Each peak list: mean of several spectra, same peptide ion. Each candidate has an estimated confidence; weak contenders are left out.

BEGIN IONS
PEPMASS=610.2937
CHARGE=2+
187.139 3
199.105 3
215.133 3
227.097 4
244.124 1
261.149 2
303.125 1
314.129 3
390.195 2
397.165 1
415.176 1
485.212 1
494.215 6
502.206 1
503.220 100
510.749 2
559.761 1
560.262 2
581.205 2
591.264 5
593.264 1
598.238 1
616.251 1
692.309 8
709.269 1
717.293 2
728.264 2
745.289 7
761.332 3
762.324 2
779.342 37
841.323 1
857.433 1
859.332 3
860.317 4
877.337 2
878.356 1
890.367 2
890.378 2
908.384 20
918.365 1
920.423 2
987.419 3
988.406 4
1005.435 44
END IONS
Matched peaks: 261.149 is y2 +NK; 390.195 is y3 +E; 591.264 is y5 +SN; 692.309 is y6 +T; 779.342 is y7 +S; 908.384 is y8 +E; 1005.435 is y9 +P; 503.220 is y9++; 559.761 is y10++ +L; 215.133 is b2 +TL; 244.124 is y2-NH3; 761.332 is y7-H2O; 762.324 is y7-NH3; 890.378 is y8-H2O; 987.419 is y9-H2O; 988.406 is y9-NH3; 494.215 is y9-H2O++; 187.139 is a2; 199.105 is int(PE-CO); 227.097 is int(PE); 303.125 is int(TSN); 314.129 is int(PES); 415.176 is int(PEST); 502.206 is int(PESTS); 616.251 is int(PESTSN)
Best candidate: TLPESTSNENK
Probability correct: 99%
Modified residues: none
Residues the ladder does not order: S7-N8, N10-K11

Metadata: Sample from Zea mays. Fragmented by CID.